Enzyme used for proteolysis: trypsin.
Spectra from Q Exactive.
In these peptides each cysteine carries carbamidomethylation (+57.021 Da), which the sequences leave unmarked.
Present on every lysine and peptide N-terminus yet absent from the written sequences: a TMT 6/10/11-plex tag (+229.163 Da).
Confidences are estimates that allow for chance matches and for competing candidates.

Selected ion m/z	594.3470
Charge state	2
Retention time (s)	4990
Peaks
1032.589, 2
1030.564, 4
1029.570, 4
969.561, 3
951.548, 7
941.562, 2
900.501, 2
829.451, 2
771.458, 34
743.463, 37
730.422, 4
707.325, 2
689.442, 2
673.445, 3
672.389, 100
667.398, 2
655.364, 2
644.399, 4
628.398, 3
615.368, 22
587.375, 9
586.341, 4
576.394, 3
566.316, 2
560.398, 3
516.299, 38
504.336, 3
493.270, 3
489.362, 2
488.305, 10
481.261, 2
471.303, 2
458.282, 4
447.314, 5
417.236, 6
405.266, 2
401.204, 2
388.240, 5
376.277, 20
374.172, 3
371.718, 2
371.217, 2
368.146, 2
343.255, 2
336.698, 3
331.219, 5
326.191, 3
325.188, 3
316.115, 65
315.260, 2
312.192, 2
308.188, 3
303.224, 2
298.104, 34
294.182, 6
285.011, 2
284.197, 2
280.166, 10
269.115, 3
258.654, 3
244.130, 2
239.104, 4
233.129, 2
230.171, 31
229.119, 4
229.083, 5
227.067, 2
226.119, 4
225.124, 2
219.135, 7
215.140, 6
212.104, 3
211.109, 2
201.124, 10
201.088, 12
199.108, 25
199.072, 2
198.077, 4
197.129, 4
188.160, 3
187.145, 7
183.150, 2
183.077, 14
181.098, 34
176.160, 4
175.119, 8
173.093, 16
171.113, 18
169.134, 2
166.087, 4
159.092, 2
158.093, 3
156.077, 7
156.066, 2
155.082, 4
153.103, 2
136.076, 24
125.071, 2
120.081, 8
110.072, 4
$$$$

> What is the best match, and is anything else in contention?
TGQVGVPTIS (confidence 0.98)

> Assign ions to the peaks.
201.124 y2-H2O | 219.135 y2 | 230.171 whole tag | 294.182 int(PTI-H2O) | 303.224 a1 | 312.192 int(PTI) | 331.219 b1 | 388.240 b2 | 417.236 y4 | 488.305 a3 | 516.299 b3 | 587.375 a4 | 615.368 b4 | 644.399 a5 | 655.364 b5-NH3 | 672.389 b5 | 743.463 a6 | 771.458 b6 | 941.562 a8 | 951.548 b8-H2O | 969.561 b8

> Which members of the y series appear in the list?
y2 and y4.

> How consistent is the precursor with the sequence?
Theory gives m/z 594.3453; the error is then +2.9 ppm.

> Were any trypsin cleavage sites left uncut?
There are none.

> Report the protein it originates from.
Non-classical export protein 2 (NCE102, Q12207), residues 162 to 171.